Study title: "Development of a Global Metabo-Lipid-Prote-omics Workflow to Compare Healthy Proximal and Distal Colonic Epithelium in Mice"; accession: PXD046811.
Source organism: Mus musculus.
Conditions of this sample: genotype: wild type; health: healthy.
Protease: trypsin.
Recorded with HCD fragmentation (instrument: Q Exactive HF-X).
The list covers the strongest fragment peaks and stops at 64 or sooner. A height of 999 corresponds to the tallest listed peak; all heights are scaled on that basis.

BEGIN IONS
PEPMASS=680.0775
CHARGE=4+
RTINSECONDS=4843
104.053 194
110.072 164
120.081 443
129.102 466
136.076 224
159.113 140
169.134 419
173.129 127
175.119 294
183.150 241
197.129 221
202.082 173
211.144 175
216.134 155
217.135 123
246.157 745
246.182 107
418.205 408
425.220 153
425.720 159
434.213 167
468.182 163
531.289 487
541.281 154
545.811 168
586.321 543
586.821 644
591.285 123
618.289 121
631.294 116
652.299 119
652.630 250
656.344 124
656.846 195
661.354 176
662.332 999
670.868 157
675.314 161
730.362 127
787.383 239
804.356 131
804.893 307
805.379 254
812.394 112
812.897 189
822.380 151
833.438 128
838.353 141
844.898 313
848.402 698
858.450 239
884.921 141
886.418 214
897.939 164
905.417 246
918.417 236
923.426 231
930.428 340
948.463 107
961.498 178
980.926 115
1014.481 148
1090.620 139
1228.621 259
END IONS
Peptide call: SKMEAAGFTVSGADHPIC(cam)PVMLGDAR
Estimated probability: 0.99
PTMs: carbamidomethylation on C18 | Elemental formula: C115H185N33O37S3 | Precursor mass error: +1.4 ppm | Bond coverage: 14 of 25 | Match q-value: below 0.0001 | From protein: 2-amino-3-ketobutyrate coenzyme A ligase, mitochondrial (Gcat, O88986) | Species: Mus musculus | Order taken from the database: S1-K2, M3-A6, G12-H15, P16-C18, P19-V20, G23-D24
Identified fragments: 175.119 y1, 246.157 y2, 418.205 y4, 531.289 y5, 662.332 y6, 858.450 y8, 1228.621 y11, 804.893 y15^2, 848.402 y16^2, 897.939 y17^2, 948.463 y18^2, 216.134 b2, 618.289 b6, 675.314 b7, 822.380 b8, 923.426 b9, 930.428 b18^2, 905.417 b9-H2O, 169.134 internal PV-CO, 183.150 internal PI-CO, 197.129 internal PV, 211.144 internal PI, 104.053 immonium M, 110.072 immonium H, 120.081 immonium F